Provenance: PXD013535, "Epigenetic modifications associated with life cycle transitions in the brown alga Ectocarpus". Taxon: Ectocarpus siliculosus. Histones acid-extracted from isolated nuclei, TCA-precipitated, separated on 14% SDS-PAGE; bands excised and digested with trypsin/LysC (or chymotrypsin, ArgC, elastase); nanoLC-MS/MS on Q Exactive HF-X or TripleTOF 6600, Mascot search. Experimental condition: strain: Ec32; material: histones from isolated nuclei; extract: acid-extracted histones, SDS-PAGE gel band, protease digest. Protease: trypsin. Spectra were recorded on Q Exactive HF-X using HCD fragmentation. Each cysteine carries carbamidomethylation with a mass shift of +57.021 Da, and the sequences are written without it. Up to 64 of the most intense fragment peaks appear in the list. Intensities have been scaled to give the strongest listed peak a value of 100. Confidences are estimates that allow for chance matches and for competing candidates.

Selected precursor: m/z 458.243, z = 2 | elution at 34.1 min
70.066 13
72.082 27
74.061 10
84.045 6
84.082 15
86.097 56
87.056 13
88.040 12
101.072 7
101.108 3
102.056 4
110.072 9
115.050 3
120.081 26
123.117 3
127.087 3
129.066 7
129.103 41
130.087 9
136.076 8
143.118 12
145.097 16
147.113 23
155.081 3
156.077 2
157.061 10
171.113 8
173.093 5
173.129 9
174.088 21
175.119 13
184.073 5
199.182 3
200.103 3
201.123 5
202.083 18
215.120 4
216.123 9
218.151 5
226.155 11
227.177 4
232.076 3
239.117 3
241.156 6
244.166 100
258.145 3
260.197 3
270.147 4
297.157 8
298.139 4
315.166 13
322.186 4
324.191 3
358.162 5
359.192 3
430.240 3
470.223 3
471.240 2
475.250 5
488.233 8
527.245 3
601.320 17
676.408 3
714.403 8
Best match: NSLLEDPK (99%)
Modified residues: none
Chemical formula: C39H66N10O15
Calculated monoisotopic mass: 914.4709 Da
Share of listed intensity explained: 65%
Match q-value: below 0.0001
Protein's organism: Ectocarpus siliculosus
Precursor neutral mass: 914.471 Da
Labelled peaks: [(70.066, "imm P"), (84.045, "imm E-H2O"), (84.082, "imm K-NH3"), (86.097, "imm L/I"), (87.056, "a1"), (88.040, "imm D"), (101.108, "imm K"), (102.056, "imm E"), (129.103, "y1-H2O"), (130.087, "y1-NH3"), (147.113, "y1"), (173.129, "internal SL-CO"), (174.088, "a2"), (184.073, "b2-H2O"), (199.182, "internal LL-CO"), (201.123, "internal SL"), (202.083, "b2"), (226.155, "y2-H2O"), (227.177, "internal LL"), (244.166, "y2"), (297.157, "b3-H2O"), (298.139, "b3-NH3"), (315.166, "b3"), (358.162, "internal LED"), (359.192, "y3"), (470.223, "y4-H2O"), (488.233, "y4"), (601.320, "y5"), (714.403, "y6")]